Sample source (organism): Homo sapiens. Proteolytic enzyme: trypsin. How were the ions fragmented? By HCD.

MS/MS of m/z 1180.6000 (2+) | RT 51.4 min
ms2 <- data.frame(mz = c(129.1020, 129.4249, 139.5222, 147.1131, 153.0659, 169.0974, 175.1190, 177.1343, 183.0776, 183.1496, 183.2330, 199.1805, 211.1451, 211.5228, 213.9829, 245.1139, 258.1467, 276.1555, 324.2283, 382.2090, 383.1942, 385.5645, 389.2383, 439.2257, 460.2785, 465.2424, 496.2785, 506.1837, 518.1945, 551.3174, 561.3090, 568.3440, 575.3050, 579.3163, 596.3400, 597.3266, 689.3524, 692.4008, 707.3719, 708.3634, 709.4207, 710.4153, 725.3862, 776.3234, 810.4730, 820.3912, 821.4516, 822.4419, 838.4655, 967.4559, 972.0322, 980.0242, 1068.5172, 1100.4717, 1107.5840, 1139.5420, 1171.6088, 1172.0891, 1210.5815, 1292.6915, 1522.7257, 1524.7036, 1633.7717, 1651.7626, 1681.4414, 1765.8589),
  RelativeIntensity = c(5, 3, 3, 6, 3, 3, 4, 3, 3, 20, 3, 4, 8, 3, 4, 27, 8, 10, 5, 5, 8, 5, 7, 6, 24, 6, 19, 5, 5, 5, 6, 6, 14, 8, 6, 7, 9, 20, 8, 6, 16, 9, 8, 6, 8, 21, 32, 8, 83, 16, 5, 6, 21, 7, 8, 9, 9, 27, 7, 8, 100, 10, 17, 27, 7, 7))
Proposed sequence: LPIGN(+0.98)TIQPSQAATFMNDAIEK
Confidence: 98%
Modified residues: deamidation on N5; Molecular formula: C103H166N26O35S; Mass error: +5.3 ppm; Bonds covered: 17 of 21; Order not fixed by the main ion series: L1-P2, G4-N5, P9-Q11
Fragment matches: 147.1131 is y1 | 276.1555 is y2 | 389.2383 is y3 | 460.2785 is y4 | 575.3050 is y5 | 689.3524 is y6 | 820.3912 is y7 | 967.4559 is y8 | 1068.5172 is y9 | 1139.5420 is y10 | 1210.5815 is y11 | 1522.7257 is y14 | 211.1451 is b2 | 324.2283 is b3 | 496.2785 is b5 | 597.3266 is b6 | 710.4153 is b7 | 838.4655 is b8 | 1292.6915 is b13 | 129.1020 is y1-H2O | 258.1467 is y2-H2O | 1633.7717 is y15-NH3 | 579.3163 is b6-H2O | 692.4008 is b7-H2O | 821.4516 is b8-NH3 | 183.1496 is a2 | 810.4730 is a8 | 1172.0891 is precursor-NH3++ | 383.1942 is int PIGN(+0.98)